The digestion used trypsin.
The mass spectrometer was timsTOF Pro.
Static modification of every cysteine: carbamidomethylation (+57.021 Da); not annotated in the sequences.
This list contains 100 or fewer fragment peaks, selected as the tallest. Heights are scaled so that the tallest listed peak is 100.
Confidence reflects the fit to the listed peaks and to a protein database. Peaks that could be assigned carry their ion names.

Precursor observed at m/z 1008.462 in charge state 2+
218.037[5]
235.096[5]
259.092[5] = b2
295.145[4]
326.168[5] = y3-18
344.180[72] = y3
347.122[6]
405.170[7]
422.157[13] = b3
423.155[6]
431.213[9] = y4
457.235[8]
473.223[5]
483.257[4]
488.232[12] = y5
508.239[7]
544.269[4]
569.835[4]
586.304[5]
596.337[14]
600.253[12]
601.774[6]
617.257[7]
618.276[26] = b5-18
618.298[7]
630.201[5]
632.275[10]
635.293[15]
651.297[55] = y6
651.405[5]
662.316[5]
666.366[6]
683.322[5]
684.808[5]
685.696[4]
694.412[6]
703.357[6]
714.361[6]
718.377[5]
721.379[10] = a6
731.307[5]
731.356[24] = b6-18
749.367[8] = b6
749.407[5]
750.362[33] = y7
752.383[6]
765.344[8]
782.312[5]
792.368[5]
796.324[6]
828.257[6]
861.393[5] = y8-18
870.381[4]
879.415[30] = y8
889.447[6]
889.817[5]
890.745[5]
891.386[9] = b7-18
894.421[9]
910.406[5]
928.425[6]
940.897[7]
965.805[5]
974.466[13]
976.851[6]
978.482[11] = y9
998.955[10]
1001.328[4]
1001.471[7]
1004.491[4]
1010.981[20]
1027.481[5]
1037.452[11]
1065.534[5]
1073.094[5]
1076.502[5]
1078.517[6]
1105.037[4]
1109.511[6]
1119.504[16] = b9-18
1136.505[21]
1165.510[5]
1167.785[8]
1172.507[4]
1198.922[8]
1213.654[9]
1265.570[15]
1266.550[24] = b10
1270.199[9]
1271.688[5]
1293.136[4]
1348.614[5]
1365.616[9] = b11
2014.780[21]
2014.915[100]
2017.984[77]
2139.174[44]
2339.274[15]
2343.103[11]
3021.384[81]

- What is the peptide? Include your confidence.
    EEYLTLCEVEVYGSPLD: 99%

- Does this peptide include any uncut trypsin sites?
  It has none.

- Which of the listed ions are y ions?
  y3, y4, y5, y6, y7, y8 and y9.